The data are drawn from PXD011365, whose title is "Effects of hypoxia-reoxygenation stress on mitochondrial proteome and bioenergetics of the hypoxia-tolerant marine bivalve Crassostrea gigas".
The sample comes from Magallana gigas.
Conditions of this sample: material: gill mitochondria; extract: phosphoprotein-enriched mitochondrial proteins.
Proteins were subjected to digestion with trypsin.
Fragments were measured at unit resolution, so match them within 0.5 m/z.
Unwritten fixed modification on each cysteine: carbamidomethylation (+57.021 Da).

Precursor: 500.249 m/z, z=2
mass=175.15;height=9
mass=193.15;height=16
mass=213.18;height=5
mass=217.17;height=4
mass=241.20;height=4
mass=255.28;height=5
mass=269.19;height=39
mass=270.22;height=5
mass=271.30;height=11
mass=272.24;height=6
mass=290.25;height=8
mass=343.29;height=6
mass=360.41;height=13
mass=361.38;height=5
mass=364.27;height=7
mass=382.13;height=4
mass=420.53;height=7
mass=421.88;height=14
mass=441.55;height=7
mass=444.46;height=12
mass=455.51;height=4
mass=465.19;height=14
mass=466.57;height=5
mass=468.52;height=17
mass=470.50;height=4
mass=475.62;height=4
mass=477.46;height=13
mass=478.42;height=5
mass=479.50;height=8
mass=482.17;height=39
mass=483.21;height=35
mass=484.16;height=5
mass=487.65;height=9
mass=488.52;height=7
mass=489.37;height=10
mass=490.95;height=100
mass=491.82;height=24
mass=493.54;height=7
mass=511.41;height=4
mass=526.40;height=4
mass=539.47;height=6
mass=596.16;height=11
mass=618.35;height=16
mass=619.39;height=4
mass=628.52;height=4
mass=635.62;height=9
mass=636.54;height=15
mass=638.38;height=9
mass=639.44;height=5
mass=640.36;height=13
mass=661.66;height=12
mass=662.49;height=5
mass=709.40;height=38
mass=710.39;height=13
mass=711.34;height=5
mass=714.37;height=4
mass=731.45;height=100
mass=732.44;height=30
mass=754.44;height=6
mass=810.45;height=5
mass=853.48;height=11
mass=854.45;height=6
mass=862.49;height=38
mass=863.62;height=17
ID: HMLEEGGVK [99%]
Elemental formula: C42H70N12O14S; Intensity explained: 48%; Organism: Magallana gigas; Neutral mass: 998.483 Da
Peaks accounted for:
360.41  y4
489.37  y5
618.35  y6
731.45  y7
862.49  y8
269.19  b2
511.41  b4
640.36  b5
754.44  b7
853.48  b8
343.29  y4-NH3
714.37  y7-NH3
364.27  b3-H2O
241.20  a2
490.95  precursor-H2O(2+)
619.39  y6+i
732.44  y7+i
854.45  b8+i
863.62  y8+i